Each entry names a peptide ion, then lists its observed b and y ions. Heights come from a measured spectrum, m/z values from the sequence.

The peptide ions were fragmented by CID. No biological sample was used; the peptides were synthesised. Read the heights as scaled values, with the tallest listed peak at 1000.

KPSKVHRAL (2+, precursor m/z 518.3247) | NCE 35
226.155; I=150 <b2>
313.187; I=20 <b3>
359.240; I=90 <y3>
362.235; I=10 <y6++>
405.751; I=70 <y7++>
417.259; I=110 <b7++>
441.282; I=290 <b4>
452.777; I=60 <b8++>
454.277; I=1000 <y8++>
496.299; I=290 <y4>
540.350; I=70 <b5>
595.367; I=210 <y5>
677.409; I=20 <b6>
723.462; I=120 <y6>
810.494; I=320 <y7>
907.547; I=230 <y8>

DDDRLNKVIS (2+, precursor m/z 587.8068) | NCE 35
219.134; I=50 <y2>
231.061; I=10 <b2>
318.202; I=20 <y3>
415.266; I=80 <y7++>
429.209; I=50 <b7++>
446.297; I=20 <y4>
472.780; I=620 <y8++>
478.743; I=710 <b8++>
502.189; I=30 <b4>
530.293; I=180 <y9++>
535.285; I=1000 <b9++>
560.340; I=60 <y5>
615.273; I=50 <b5>
729.316; I=180 <b6>
857.411; I=270 <b7>
956.480; I=160 <b8>

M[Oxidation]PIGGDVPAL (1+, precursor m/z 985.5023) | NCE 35
300.192; I=60 <y3>
358.180; I=30 <b3>
399.260; I=20 <y4>
415.201; I=10 <b4>
472.222; I=10 <b5>
587.249; I=130 <b6>
628.330; I=70 <y7>
686.318; I=1000 <b7>
741.414; I=30 <y8>
783.371; I=10 <b8>
854.408; I=120 <b9>

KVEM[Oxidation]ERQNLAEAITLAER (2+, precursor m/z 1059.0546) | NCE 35
742.913; I=1000 <y13++>
773.452; I=1000 <y7>
880.952; I=1000 <y15++>
995.007; I=1000 <y17++>

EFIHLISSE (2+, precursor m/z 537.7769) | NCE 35
235.092; I=403 <y2>
277.118; I=28 <b2>
322.124; I=1000 <y3>
390.202; I=28 <b3>
420.734; I=42 <b7++>
435.209; I=83 <y4>
464.250; I=28 <b8++>
473.256; I=42 <y8++>
527.261; I=56 <b4>
548.293; I=28 <y5>
640.345; I=56 <b5>
685.352; I=56 <y6>
753.429; I=792 <b6>
798.436; I=56 <y7>
840.461; I=208 <b7>
927.493; I=111 <b8>

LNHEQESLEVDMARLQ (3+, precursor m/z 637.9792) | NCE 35
244.153; I=20 <y4++>
260.160; I=130 <y2>
309.673; I=20 <y5++>
311.651; I=10 <b5++>
367.187; I=20 <y6++>
416.262; I=350 <y3>
419.688; I=20 <b7++>
476.230; I=90 <b8++>
481.242; I=30 <y8++>
487.299; I=430 <y4>
494.236; I=10 <b4>
537.784; I=10 <y9++>
540.751; I=370 <b9++>
581.300; I=100 <y10++>
590.286; I=350 <b10++>
618.339; I=300 <y5>
622.294; I=60 <b5>
647.799; I=190 <b11++>
713.319; I=350 <b12++>
733.366; I=570 <y6>
748.838; I=300 <b13++>
751.337; I=60 <b6>
826.888; I=850 <b14++>
832.435; I=190 <y7>
838.369; I=40 <b7>
842.902; I=20 <y14++>
883.431; I=1000 <b15++>
899.923; I=20 <y15++>
951.453; I=70 <b8>
961.477; I=80 <y8>
1080.496; I=100 <b9>
1179.564; I=10 <b10>
1294.591; I=10 <b11>

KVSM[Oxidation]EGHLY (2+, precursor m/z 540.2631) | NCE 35
182.081; I=30 <y1>
228.171; I=30 <b2>
295.165; I=180 <y2>
296.144; I=30 <b5++>
393.184; I=890 <b7++>
426.681; I=70 <y7++>
432.224; I=60 <y3>
449.726; I=1000 <b8++>
489.246; I=60 <y4>
591.281; I=50 <b5>
618.288; I=20 <y5>
648.302; I=40 <b6>
765.324; I=20 <y6>
785.361; I=530 <b7>
852.356; I=210 <y7>
898.445; I=20 <b8>
951.424; I=130 <y8>

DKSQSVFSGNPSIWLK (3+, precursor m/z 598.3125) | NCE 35
244.129; I=30 <b2>
260.197; I=70 <y2>
323.164; I=30 <b6++>
331.161; I=20 <b3>
372.226; I=510 <y6++>
396.698; I=50 <b7++>
429.248; I=90 <y7++>
440.214; I=80 <b8++>
446.276; I=160 <y3>
457.758; I=20 <y8++>
459.220; I=110 <b4>
468.725; I=70 <b9++>
501.274; I=200 <y9++>
525.746; I=280 <b10++>
546.252; I=90 <b5>
559.360; I=140 <y4>
574.273; I=60 <b11++>
574.809; I=660 <y10++>
617.789; I=30 <b12++>
624.343; I=50 <y11++>
645.320; I=380 <b6>
646.392; I=220 <y5>
667.859; I=100 <y12++>
674.331; I=70 <b13++>
731.888; I=20 <y13++>
743.445; I=1000 <y6>
767.370; I=130 <b14++>
775.404; I=90 <y14++>
792.389; I=170 <b7>
823.912; I=220 <b15++>
839.452; I=50 <y15++>
857.488; I=150 <y7>
879.421; I=70 <b8>
914.509; I=120 <y8>
936.442; I=80 <b9>
1001.541; I=120 <y9>
1050.485; I=150 <b10>
1148.610; I=80 <y10>

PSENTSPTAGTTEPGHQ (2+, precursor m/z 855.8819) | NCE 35
284.135; I=98 <y2>
314.135; I=16 <b3>
341.157; I=33 <y3>
428.178; I=66 <b4>
438.210; I=1000 <y4>
529.225; I=115 <b5>
567.252; I=82 <y5>
616.257; I=33 <b6>
668.300; I=131 <y6>
699.318; I=213 <y14++>
713.310; I=16 <b7>
769.348; I=246 <y7>
782.847; I=705 <b16++>
814.358; I=33 <b8>
826.369; I=197 <y8>
885.395; I=49 <b9>
897.406; I=98 <y9>
942.416; I=33 <b10>
1043.464; I=49 <b11>
1095.506; I=66 <y11>
1144.512; I=66 <b12>
1182.539; I=262 <y12>
1273.554; I=656 <b13>
1427.629; I=33 <b15>

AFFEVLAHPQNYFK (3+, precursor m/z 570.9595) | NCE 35
219.113; I=113 <b2>
366.181; I=32 <b3>
398.703; I=32 <y6++>
467.233; I=81 <y7++>
495.224; I=32 <b4>
502.751; I=65 <y8++>
559.293; I=65 <y9++>
594.292; I=16 <b5>
608.827; I=113 <y10++>
673.349; I=371 <y11++>
707.376; I=32 <b6>
746.883; I=1000 <y12++>
778.413; I=16 <b7>
820.417; I=16 <y13++>

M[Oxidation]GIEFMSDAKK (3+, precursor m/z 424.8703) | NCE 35
173.626; I=48 <y3++>
205.064; I=24 <b2>
274.656; I=71 <y5++>
275.208; I=24 <y2>
318.148; I=71 <b3>
340.176; I=1000 <y6++>
346.245; I=24 <y3>
413.710; I=214 <y7++>
447.191; I=24 <b4>
461.272; I=71 <y4>
478.231; I=381 <y8++>
534.773; I=167 <y9++>
548.304; I=214 <y5>
563.284; I=310 <y10++>
594.259; I=143 <b5>
679.344; I=24 <y6>
725.300; I=24 <b6>

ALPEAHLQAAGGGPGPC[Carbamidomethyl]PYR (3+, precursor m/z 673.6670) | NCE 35
346.663; I=68 <y5++>
423.700; I=705 <y7++>
435.235; I=136 <y3>
452.211; I=114 <y8++>
480.721; I=68 <y9++>
501.772; I=136 <b10++>
509.232; I=114 <y10++>
530.283; I=91 <b11++>
544.751; I=68 <y11++>
558.793; I=45 <b12++>
580.269; I=45 <y12++>
587.304; I=454 <b13++>
635.831; I=68 <b14++>
644.299; I=23 <y13++>
664.341; I=182 <b15++>
692.318; I=159 <y5>
749.340; I=45 <y6>
792.883; I=159 <b17++>
846.393; I=296 <y7>
860.462; I=45 <b8>
903.414; I=45 <y8>
917.936; I=1000 <y18++>
922.941; I=91 <b19++>
931.500; I=45 <b9>
960.436; I=68 <y9>
1002.537; I=68 <b10>
1017.457; I=91 <y10>
1059.558; I=45 <b11>
1116.580; I=45 <b12>
1173.601; I=159 <b13>

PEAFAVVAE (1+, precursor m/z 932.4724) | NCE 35
298.140; I=130 <b3>
318.166; I=40 <y3>
417.234; I=150 <y4>
445.208; I=180 <b4>
488.271; I=120 <y5>
516.245; I=200 <b5>
615.314; I=410 <b6>
635.340; I=40 <y6>
706.377; I=30 <y7>
714.382; I=1000 <b7>
785.419; I=20 <b8>
835.420; I=30 <y8>

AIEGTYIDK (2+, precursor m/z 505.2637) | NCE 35
185.128; I=270 <b2>
262.140; I=60 <y2>
314.171; I=90 <b3>
371.193; I=10 <b4>
375.224; I=30 <y3>
413.203; I=80 <y7++>
469.745; I=40 <y8++>
472.240; I=20 <b5>
538.287; I=50 <y4>
635.304; I=10 <b6>
639.335; I=30 <y5>
696.356; I=360 <y6>
748.388; I=30 <b7>
825.399; I=1000 <y7>
863.415; I=30 <b8>